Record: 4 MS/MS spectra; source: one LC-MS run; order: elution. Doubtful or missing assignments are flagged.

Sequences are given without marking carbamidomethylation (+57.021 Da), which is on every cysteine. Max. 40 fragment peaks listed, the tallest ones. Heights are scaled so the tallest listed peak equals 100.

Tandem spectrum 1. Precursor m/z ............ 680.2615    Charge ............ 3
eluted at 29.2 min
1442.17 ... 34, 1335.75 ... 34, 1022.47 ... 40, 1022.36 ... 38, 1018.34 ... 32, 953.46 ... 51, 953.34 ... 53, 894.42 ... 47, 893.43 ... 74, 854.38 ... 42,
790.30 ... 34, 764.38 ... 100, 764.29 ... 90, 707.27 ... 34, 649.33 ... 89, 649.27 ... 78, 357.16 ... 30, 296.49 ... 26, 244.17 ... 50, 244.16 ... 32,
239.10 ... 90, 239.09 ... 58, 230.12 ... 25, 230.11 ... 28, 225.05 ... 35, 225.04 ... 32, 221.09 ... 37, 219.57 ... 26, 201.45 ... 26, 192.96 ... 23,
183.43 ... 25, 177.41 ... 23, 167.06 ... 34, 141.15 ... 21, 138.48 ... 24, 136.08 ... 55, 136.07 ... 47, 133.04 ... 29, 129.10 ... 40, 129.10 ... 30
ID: KTGCCYSCEEDSCQVR
Confidence: 0.90
Also possible: n/a
Cleavages seen: 6 of 15; Order not fixed by the main ion series: K1-T2, G3-C8, S12-C13, Q14-R16
Fragment matches:
  136.08 imm Y
  201.45 y3^2+
  230.11 b2
  649.33 y5
  764.38 y6
  893.43 y7
  894.42 y7 M+1
  1022.47 y8

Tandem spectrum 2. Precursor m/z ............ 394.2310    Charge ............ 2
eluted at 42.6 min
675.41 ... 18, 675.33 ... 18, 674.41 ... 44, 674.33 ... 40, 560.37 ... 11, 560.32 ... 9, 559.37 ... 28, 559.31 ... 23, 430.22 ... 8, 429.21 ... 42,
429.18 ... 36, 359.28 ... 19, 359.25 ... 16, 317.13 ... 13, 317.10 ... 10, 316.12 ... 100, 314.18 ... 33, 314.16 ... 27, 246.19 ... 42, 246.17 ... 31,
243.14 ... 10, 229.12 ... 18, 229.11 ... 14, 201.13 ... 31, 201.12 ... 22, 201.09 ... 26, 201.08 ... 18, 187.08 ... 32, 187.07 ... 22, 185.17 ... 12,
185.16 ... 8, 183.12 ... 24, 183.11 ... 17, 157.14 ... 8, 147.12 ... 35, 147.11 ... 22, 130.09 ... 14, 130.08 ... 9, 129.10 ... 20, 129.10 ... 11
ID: LDAELVK
Confidence: 0.55
Also possible: DLEALVK (confidence 0.30)
The fragments do not clearly separate these candidates.
Fragment matches (first sequence):
  129.10 y1-18
  147.12 y1
  201.13 a2
  229.12 b2
  246.19 y2
  359.28 y3
  429.21 b4
  430.22 b4 M+1
  559.37 y5
  560.32 y5 M+1
  674.41 y6
  675.33 y6 M+1

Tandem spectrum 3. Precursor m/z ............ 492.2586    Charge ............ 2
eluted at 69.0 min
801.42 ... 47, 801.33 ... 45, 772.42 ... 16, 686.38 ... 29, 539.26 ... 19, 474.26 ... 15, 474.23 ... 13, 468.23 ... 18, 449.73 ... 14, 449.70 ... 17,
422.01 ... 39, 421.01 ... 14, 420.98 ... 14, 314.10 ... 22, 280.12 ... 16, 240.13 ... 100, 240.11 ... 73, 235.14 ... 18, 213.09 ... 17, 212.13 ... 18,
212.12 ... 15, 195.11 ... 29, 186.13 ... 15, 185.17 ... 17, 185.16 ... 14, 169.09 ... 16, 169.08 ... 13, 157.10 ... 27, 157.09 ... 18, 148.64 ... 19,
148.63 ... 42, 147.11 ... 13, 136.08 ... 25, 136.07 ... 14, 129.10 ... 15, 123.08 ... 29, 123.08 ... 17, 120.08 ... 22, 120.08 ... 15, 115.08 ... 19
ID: no peptide assigned

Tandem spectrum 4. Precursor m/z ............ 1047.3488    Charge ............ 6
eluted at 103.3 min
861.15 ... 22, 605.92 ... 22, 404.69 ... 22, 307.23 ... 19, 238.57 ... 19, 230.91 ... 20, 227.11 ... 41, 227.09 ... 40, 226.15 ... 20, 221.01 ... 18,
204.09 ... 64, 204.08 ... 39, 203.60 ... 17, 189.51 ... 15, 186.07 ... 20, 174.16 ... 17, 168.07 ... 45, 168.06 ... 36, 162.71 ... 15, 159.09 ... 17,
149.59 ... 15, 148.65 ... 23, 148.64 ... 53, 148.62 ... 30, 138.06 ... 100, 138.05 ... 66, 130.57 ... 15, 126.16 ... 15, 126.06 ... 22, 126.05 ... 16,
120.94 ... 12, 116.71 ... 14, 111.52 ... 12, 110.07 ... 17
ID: no peptide assigned

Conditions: Sampled organism(s): Homo sapiens. Conditions of this sample: material: bronchoalveolar lavage fluid; extract: large extracellular vesicles; clinical group: lung cancer. Digestion: trypsin. The instrument used was Orbitrap Fusion Lumos. MS2 resolution: low (0.5 m/z tolerance).